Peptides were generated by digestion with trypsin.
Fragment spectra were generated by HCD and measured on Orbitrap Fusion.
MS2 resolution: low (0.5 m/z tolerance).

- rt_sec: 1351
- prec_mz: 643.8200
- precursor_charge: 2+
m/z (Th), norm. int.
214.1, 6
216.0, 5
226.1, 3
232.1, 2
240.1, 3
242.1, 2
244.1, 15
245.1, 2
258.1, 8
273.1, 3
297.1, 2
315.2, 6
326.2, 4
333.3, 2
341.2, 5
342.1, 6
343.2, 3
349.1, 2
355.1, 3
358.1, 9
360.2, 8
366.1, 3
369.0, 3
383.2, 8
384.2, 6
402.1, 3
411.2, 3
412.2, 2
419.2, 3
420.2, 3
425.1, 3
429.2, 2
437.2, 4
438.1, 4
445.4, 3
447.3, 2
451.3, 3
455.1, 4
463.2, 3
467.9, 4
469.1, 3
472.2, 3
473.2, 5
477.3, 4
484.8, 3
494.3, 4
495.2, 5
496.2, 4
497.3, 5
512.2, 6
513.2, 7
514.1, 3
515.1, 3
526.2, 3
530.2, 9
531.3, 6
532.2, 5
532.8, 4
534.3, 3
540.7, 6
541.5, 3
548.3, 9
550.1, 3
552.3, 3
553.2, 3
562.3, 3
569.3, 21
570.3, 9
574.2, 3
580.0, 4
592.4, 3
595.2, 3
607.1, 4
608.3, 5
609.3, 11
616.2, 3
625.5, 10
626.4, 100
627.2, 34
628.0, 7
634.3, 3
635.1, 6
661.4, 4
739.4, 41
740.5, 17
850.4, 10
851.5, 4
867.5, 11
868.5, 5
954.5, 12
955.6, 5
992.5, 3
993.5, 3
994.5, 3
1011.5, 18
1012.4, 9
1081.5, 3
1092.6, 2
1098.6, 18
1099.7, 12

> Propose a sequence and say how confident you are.
TSSGSQIGPNNPK (very strong, 99%)

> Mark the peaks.
y(2) = 244.1, y(3) = 358.1, y(4) = 472.2, y(5) = 569.3, y(6) = 626.4, y(7) = 739.4, y(8) = 867.5, y(9) = 954.5, y(10) = 1011.5, y(11) = 1098.6, b(6) = 548.3, b(7) = 661.4, y(5)-NH3 = 552.3, y(6)-NH3 = 609.3, y(8)-NH3 = 850.4, y(10)-H2O = 993.5, y(11)-NH3 = 1081.5, b(3)-H2O = 258.1, b(4)-H2O = 315.2, b(5)-H2O = 402.1, b(6)-H2O = 530.2, y(5) iso1 = 570.3, y(6) iso1 = 627.2, y(7) iso1 = 740.5, y(8)-NH3 iso1 = 851.5, y(8) iso1 = 868.5, y(9) iso1 = 955.6, y(10) iso1 = 1012.4, y(11) iso1 = 1099.7